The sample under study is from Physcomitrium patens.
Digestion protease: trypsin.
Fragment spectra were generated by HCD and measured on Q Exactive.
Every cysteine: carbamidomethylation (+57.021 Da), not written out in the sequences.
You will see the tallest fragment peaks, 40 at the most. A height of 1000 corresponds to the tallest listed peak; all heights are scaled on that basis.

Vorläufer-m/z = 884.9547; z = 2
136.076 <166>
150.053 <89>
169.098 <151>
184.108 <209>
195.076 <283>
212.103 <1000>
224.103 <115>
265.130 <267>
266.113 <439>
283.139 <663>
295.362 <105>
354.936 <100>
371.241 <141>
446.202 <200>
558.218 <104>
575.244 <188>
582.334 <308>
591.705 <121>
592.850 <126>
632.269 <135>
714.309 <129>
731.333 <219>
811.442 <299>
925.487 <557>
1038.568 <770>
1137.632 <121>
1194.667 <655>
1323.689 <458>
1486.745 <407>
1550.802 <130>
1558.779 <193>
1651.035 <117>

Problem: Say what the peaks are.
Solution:
371.24  y3 +PVR
582.33  y5 +PN
811.44  y8 +GTA
925.49  y9 +N
1038.57  y10 +I
1137.63  y11 +V
1194.67  y12 +G
1323.69  y13 +E
1486.75  y14 +Y
212.10  b2 +NP
283.14  b3 +A
446.20  b4 +Y
575.24  b5 +E
632.27  b6 +G
731.33  b7 +V
195.08  b2-NH3
265.13  b3-H2O
266.11  b3-NH3
558.22  b5-NH3
714.31  b7-NH3
184.11  a2
169.10  internal PA
136.08  immonium Y

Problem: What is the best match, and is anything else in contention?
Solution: NPAYEGVINGTAPNPVR (confidence 99%)

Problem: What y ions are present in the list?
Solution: y3, y5, y8, y9, y10, y11, y12, y13 and y14.

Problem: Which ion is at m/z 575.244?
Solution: The ion b5 gives the peak at m/z 575.244; it corresponds to the first 5 residues (NPAYE), charge 1+.

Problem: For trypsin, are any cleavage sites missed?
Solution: None present.

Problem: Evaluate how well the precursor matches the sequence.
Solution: The calculated m/z equals 884.9525; accordingly, the error equals +2.5 ppm.